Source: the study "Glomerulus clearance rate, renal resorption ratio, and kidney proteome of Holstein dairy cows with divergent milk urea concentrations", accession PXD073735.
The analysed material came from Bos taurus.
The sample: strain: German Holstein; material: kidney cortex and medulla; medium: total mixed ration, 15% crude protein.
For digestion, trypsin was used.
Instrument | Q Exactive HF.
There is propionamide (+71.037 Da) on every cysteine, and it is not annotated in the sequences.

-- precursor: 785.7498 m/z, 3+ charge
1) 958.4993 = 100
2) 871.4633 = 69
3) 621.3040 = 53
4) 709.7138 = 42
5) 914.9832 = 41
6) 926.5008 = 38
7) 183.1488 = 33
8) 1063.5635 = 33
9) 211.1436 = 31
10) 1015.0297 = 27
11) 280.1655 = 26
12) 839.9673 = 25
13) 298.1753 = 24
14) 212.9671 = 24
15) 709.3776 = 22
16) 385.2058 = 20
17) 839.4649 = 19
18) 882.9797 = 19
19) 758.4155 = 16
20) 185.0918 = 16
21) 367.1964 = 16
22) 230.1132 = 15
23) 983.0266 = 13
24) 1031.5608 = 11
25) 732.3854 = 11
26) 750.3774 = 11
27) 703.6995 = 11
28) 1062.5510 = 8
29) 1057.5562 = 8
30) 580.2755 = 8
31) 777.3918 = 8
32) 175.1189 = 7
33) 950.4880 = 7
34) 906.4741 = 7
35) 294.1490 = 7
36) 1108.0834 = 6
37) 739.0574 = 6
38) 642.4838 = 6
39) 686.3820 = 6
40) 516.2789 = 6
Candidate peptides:
  AASPLSSPELRPSALQGLSQAM[Oxidation]K | highly likely
Chemical formula: C100H171N29O34S | Precursor mass error: +0.5 ppm | Share of listed intensity explained: 79% | Bonds covered: 10 of 22 | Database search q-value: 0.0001 | Measured neutral mass: 2354.228 Da | Order taken from the database: A1-S3, P8-E9, L10-S13, A14-Q16, G17-L18, S19-A21, M22-K23
Explained peaks:
1) 958.4993 = 100 <y18(2+)>
2) 871.4633 = 69 <y16(2+)>
3) 621.3040 = 53 <unknown>
4) 709.7138 = 42 <y20(3+)+i>
5) 914.9832 = 41 <y17(2+)>
6) 926.5008 = 38 <y18-CH4SO(2+)>
7) 183.1488 = 33 <int PL-CO>
8) 1063.5635 = 33 <y20(2+)>
9) 211.1436 = 31 <int PL>
10) 1015.0297 = 27 <y19(2+)>
11) 280.1655 = 26 <int SPL-H2O>
12) 839.9673 = 25 <y16-CH4SO(2+)+i>
13) 298.1753 = 24 <int SPL>
14) 212.9671 = 24 <unknown>
15) 709.3776 = 22 <y20(3+)>
16) 385.2058 = 20 <int SPLS>
17) 839.4649 = 19 <y16-CH4SO(2+)>
18) 882.9797 = 19 <y17-CH4SO(2+)>
19) 758.4155 = 16 <y14(2+)>
20) 185.0918 = 16 <int SP>
21) 367.1964 = 16 <unknown>
22) 230.1132 = 15 <b3>
23) 983.0266 = 13 <unknown>
24) 1031.5608 = 11 <b21(2+)>
25) 732.3854 = 11 <unknown>
26) 750.3774 = 11 <y7>
27) 703.6995 = 11 <unknown>
28) 1062.5510 = 8 <y10>
29) 1057.5562 = 8 <unknown>
30) 580.2755 = 8 <y5>
31) 777.3918 = 8 <unknown>
32) 175.1189 = 7 <unknown>
33) 950.4880 = 7 <unknown>
34) 906.4741 = 7 <y17-NH3(2+)>
35) 294.1490 = 7 <y2>
36) 1108.0834 = 6 <unknown>
37) 739.0574 = 6 <unknown>
38) 642.4838 = 6 <unknown>
39) 686.3820 = 6 <y7-CH4SO>
40) 516.2789 = 6 <y5-CH4SO>